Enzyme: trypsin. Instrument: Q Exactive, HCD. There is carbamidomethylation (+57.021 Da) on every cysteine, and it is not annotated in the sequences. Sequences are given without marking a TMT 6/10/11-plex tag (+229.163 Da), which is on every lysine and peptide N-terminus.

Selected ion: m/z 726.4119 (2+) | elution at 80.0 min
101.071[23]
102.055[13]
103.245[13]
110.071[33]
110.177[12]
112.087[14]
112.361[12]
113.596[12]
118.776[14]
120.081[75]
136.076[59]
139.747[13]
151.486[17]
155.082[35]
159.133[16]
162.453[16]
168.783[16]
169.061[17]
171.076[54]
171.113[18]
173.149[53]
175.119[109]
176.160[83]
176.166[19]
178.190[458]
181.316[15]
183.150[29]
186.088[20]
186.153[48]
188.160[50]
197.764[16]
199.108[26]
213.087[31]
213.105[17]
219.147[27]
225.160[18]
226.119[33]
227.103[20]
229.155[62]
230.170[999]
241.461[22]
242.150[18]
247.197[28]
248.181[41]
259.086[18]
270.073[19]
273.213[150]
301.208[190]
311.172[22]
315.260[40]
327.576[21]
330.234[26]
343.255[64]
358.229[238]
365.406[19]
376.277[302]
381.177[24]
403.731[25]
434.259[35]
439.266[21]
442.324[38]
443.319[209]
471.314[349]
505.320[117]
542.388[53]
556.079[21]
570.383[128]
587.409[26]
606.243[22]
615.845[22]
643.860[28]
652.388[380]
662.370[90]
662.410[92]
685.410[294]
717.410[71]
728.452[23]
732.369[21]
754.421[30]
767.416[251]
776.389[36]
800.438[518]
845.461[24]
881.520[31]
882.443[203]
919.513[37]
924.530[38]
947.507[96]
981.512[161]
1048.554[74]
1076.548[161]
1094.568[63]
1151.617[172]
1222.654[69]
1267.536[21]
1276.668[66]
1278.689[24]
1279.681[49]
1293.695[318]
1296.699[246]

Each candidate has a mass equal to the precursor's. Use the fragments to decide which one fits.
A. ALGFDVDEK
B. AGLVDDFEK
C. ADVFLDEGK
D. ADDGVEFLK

B

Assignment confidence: 0.99
Explained peaks: imm. E = 102.055, imm. F = 120.081, int(GL) = 171.113, intact tag = 230.170, a1 = 273.213, b1 = 301.208, a2 = 330.234, b2 = 358.229, y1 = 376.277, a3 = 443.319, b3 = 471.314, y2 = 505.320, a4 = 542.388, b4 = 570.383, y3 = 652.388, b5 = 685.410, parent-H2O^2 = 717.410, y4 = 767.416, b6 = 800.438, y5 = 882.443, a7 = 919.513, b7 = 947.507, y6 = 981.512, a8 = 1048.554, b8 = 1076.548, y8 = 1151.617